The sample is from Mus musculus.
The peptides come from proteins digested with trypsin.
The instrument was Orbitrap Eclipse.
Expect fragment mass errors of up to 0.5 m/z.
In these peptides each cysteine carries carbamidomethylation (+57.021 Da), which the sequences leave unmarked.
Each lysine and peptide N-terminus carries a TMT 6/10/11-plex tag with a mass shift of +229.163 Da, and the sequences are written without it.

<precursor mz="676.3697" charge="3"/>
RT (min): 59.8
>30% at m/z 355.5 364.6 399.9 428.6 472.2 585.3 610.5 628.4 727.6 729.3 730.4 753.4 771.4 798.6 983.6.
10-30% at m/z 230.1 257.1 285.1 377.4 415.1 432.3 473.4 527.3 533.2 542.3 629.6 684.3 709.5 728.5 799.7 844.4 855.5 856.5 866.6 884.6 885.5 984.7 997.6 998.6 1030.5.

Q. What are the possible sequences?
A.
- NQIVSLLWDPVTPCR: 99%

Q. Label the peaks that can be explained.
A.
mz,ion
415.1,y3-17
432.3,y3
472.2,b2
473.4,b2 M+1
533.2,y4
585.3,b3
684.3,b4
729.3,y6
730.4,y6 M+1
753.4,b5-18
771.4,b5
798.6,b12^2+
844.4,y7
866.6,b6-18
884.6,b6
885.5,b6 M+1
997.6,b7
998.6,b7 M+1
1030.5,y8

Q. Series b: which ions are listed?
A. b2, b3, b4, b5, b6, b7 and b12.